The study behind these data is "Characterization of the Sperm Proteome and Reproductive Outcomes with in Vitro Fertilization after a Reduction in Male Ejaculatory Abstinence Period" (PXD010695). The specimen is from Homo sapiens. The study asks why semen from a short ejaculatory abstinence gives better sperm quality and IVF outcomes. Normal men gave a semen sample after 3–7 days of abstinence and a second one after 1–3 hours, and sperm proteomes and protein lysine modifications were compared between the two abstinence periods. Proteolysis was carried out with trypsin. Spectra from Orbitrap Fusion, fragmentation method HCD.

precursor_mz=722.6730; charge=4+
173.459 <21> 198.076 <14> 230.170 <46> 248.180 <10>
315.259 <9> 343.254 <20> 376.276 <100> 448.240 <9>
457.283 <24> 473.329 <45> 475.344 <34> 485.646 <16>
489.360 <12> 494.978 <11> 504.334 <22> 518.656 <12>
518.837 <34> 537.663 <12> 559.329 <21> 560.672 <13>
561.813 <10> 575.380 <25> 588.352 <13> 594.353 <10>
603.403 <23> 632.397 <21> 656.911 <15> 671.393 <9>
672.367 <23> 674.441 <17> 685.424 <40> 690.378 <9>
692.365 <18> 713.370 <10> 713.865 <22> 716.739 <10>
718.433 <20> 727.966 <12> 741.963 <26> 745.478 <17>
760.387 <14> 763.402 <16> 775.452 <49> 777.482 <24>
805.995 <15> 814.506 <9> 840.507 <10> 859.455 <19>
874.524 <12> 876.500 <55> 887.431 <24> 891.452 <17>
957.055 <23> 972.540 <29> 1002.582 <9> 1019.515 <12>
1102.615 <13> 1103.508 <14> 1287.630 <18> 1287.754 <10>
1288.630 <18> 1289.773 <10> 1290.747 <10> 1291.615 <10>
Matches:
* [+229.1629]-K[+229.1629]AGIAHLYGIAGSTNVTGDQVK[+229.1629], 0.99
Elemental formula: C120[13C]12H218N31[15N]3O37
Calculated mass: 2886.6536 Da
Backbone bonds with an ion: 14 of 21
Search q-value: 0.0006
Source protein: Fructose-1,6-bisphosphatase 1 (FBP1, P09467)
Protein positions: 51-72
Precursor neutral mass: 2886.663 Da
Stretches of unproven order: K1-H6, S13-N15
Peak labels: whole tag = 230.170; y1 = 376.276; b9+++ = 457.283; y2 = 475.344; b10+++ = 494.978; b11+++ = 518.656; b6++ = 518.837; b12+++ = 537.663; b7++ = 575.380; y3 = 603.403; b8++ = 656.911; b16+++ = 671.393; b9++ = 685.424; y4 = 718.433; b10++ = 741.963; y5 = 775.452; b11++ = 777.482; b12++ = 805.995; b13-H2O++ = 840.507; y6 = 876.500; b15++ = 957.055
Probably mixed in: [+229.1629]-IC[+57.0215]QEVLPK[+229.1629] (2+), giving y2 = 473.329; b4 = 760.387; b5 = 859.455; b6 = 972.540; y7 = 1102.615